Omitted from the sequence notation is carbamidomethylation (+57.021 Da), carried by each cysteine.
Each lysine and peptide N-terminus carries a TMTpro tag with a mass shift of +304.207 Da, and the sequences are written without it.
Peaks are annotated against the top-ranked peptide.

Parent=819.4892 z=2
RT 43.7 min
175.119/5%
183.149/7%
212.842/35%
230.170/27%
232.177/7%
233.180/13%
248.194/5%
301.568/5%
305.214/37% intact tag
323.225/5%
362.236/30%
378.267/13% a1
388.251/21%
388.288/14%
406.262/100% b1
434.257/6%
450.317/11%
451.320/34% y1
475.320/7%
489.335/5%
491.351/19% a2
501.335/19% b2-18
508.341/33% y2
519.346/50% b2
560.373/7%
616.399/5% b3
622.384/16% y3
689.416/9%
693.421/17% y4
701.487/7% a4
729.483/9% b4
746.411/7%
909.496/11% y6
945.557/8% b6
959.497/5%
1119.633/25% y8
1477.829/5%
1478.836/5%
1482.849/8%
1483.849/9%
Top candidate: TLPLSEANGK
Probability correct: 0.99
Modified residues: only the fixed ones; Calculated mass: 1636.9645 Da; Precursor mass error: -0.4 ppm; Intensity explained: 61%; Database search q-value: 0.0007; Protein: Interleukin-6 receptor subunit beta (Il6st, P40190); Protein's organism: Rattus norvegicus; Precursor neutral mass: 1636.964 Da; Order taken from the database: S5-E6

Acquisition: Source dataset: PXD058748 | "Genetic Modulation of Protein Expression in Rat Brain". organism=Rattus norvegicus. Experimental condition: material: whole brain. Enzyme used for proteolysis: trypsin. Spectra were acquired by HCD fragmentation; the instrument was Orbitrap Fusion.